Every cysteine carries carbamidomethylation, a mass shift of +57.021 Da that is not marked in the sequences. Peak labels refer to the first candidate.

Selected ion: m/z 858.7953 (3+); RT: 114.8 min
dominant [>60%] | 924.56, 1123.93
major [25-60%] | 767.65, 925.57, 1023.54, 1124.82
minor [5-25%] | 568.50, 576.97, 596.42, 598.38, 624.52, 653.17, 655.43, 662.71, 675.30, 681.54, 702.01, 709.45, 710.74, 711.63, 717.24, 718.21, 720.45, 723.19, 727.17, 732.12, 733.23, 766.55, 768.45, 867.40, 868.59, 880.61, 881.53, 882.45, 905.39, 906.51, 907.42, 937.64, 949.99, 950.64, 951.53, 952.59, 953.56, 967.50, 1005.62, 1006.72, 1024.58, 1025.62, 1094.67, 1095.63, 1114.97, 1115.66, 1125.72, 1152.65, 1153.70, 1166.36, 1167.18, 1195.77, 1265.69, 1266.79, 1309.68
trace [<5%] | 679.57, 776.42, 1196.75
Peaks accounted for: 596.42 -> y5+ | 598.38 -> y12++ | 655.43 -> y14++ | 681.54 -> b13-H2O++ | 709.45 -> y6+ | 717.24 -> y21+++ | 732.12 -> b14-H2O++ | 766.55 -> y7+ | 767.65 -> b15-H2O++ | 776.42 -> b15++ | 867.40 -> y8+ | 906.51 -> y9-H2O+ | 907.42 -> y9-H2O+ isotope | 924.56 -> y9+ | 925.57 -> y9+ isotope | 949.99 -> y19++ | 1005.62 -> y10-H2O+ | 1006.72 -> y20++ | 1023.54 -> y10+ | 1024.58 -> y10+ isotope | 1094.67 -> y11+ | 1095.63 -> y11+ isotope | 1123.93 -> y22++ | 1152.65 -> b10+ | 1153.70 -> b10+ isotope | 1166.36 -> b23++ | 1195.77 -> y12+ | 1196.75 -> y12+ isotope | 1265.69 -> b11+ | 1266.79 -> b11+ isotope | 1309.68 -> y14+
Matches:
#1 NTLPHLYELALGGTAVGTGLNTHPK [99%]
Calculated mass: 2573.3602 Da
Intensity explained: 65%
Bond coverage: 15 of 24
Protein: Fumarate hydratase class II (fumC, A0A1Z3NA03)
Organism: Bdellovibrio bacteriovorus
Order not fixed by the main ion series: N1-L3, Y7-A10, N21-H23, P24-K25

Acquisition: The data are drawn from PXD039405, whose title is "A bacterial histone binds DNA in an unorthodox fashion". Peptides were produced with trypsin as the protease. The spectra were recorded with CID fragmentation. The fragment scans are low resolution (about ±0.5 m/z).